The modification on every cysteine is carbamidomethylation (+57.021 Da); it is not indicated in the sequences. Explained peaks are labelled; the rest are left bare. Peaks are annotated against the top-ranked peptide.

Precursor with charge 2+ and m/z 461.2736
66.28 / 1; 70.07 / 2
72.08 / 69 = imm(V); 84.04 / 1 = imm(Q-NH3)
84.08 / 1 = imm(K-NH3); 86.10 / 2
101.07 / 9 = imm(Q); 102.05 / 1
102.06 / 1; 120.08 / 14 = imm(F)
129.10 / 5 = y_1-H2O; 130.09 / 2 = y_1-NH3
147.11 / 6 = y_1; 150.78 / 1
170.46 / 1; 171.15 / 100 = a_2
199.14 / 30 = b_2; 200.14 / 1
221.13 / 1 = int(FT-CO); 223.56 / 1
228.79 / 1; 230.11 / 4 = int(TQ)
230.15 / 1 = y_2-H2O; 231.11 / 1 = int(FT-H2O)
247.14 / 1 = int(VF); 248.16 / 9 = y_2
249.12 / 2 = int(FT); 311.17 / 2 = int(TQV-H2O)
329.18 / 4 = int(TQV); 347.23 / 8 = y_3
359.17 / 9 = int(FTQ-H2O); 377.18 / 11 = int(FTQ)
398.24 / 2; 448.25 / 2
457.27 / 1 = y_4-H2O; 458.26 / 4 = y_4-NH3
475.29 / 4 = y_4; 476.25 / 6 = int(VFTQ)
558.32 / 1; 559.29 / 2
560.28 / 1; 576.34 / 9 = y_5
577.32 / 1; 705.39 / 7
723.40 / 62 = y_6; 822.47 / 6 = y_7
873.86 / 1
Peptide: VVFTQVTK (very strong)
PTMs: none
Formula: C43H72N10O12
Backbone bonds with an ion: 7 of 7
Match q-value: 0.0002
Neutral mass: 920.533 Da

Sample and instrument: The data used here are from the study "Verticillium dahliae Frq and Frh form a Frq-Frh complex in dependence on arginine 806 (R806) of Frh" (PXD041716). The sample material stems from Verticillium dahliae JR2. The sample: strain: JR2; material: mycelium; medium: simulated xylem medium; time: 2 days; extract: GFP pull-down eluate. The protease here was trypsin. Data were collected on Q Exactive HF. The software merged each recognised isotope cluster into one peak at charge 1.